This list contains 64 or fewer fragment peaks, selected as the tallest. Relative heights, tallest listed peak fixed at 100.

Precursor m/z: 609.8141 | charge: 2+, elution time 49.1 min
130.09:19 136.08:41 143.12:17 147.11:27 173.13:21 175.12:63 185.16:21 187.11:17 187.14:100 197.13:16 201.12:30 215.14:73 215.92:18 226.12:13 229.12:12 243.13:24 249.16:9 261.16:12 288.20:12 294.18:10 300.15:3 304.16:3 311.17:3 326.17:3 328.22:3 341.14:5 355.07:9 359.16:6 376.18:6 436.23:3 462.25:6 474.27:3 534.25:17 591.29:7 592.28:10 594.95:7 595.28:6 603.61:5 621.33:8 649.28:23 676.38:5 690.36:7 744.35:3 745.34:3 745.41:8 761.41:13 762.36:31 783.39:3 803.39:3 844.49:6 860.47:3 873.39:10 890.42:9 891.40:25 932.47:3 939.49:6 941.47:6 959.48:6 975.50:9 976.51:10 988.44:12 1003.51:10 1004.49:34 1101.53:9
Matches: {"TLIELDGTDNK": "near certain"}
Formula: C51H87N13O21; Monoisotopic mass: 1217.6139 Da; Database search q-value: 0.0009; Observed mass: 1217.614 Da; Residues whose order the peaks leave open: T1-L2, G7-T8
Identified fragments: 187.14 is a2, 215.14 is b2, 1004.49 is y9, 762.36 is y7, 201.12 is int(LD-28), 147.11 is y1, 891.40 is y8, 243.13 is int(IE), 649.28 is y6, 130.09 is y1-17, 534.25 is y5, 197.13 is b2-18, 261.16 is y2, 229.12 is int(LD), 873.39 is y8-18, 376.18 is y3, 359.16 is y3-17, 328.22 is b3, 745.34 is y7-17, 744.35 is y7-18

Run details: Proteins were cut into peptides with trypsin. The mass spectrometer used for acquisition was Q Exactive.